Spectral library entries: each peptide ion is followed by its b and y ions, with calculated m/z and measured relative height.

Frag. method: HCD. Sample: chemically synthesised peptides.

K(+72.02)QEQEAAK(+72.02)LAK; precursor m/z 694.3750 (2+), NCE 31
(147.113, 386) y1 | (218.150, 1000) y2 | (329.182, 616) b2 | (331.234, 205) y3 | (458.225, 208) b3
(465.766, 1) y8(2+) | (530.288, 34) y9(2+) | (531.350, 163) y4 | (585.804, 73) b9(2+) | (586.283, 27) b4
(594.317, 19) y10(2+) | (602.387, 135) y5 | (621.322, 37) b10(2+) | (673.424, 213) y6 | (715.326, 14) b5
(786.363, 42) b6 | (802.467, 194) y7 | (930.525, 200) y8 | (1057.516, 38) b8 | (1059.568, 685) y9
(1170.600, 123) b9 | (1187.627, 65) y10

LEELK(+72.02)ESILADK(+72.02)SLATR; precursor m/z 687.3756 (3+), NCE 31
(175.119, 629) y1 | (243.134, 399) b2 | (274.164, 24) y5(2+) | (276.167, 304) y2 | (343.192, 62) b5(2+)
(347.204, 533) y3 | (372.177, 367) b3 | (374.222, 68) y6(2+) | (407.713, 13) b6(2+) | (431.735, 111) y7(2+)
(451.229, 37) b7(2+) | (460.288, 397) y4 | (467.254, 51) y8(2+) | (485.261, 229) b4 | (523.796, 33) y9(2+)
(547.320, 881) y5 | (685.377, 320) b5 | (688.375, 527) y12(2+) | (747.436, 361) y6 | (814.419, 57) b6
(862.463, 790) y7 | (901.451, 241) b7 | (933.500, 1000) y8 | (1014.535, 124) b8 | (1046.584, 376) y9
(1127.619, 22) b9 | (1159.668, 6) y10 | (1246.700, 38) y11 | (1313.683, 19) b11 | (1375.743, 17) y12

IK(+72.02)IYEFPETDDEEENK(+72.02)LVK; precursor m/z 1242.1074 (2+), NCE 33
(147.113, 27) y1 | (246.181, 26) y2 | (314.207, 1000) b2 | (359.265, 32) y3 | (427.292, 334) b3
(559.381, 60) y4 | (588.293, 9) y9(2+) | (590.355, 33) b4 | (673.424, 93) y5 | (719.397, 37) b5
(802.467, 83) y6 | (809.378, 45) y13(2+) | (866.466, 24) b6 | (882.912, 13) y14(2+) | (931.509, 50) y7
(1060.552, 83) y8 | (1085.507, 8) y17(2+) | (1175.579, 74) y9 | (1290.606, 40) y10 | (1391.654, 73) y11
(1520.696, 33) y12 | (1617.749, 439) y13 | (1764.817, 117) y14 | (1893.860, 22) y15

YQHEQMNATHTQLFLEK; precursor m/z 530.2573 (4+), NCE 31
(147.113, 1000) y1 | (215.098, 12) b3(2+) | (276.155, 40) y2 | (279.619, 10) b4(2+) | (292.129, 14) b2
(343.648, 38) b5(2+) | (389.239, 22) y3 | (409.169, 2) b6(2+) | (429.188, 37) b3 | (466.190, 12) b7(2+)
(508.282, 110) y8(2+) | (528.240, 26) b13(3+) | (536.308, 45) y4 | (558.231, 27) b4 | (558.806, 20) y9(2+)
(594.325, 43) y10(2+) | (609.633, 13) y15(3+) | (649.392, 32) y5 | (651.346, 65) y11(2+) | (652.320, 4) y16(3+)
(686.289, 59) b5 | (716.866, 19) y12(2+) | (735.315, 10) b12(2+) | (777.451, 8) y6 | (780.896, 7) y13(2+)
(791.857, 11) b13(2+) | (817.330, 26) b6 | (845.417, 6) y14(2+) | (865.391, 20) b14(2+) | (878.498, 40) y7
(931.373, 5) b7 | (1015.557, 7) y8 | (1103.458, 3) b9 | (1116.605, 8) y9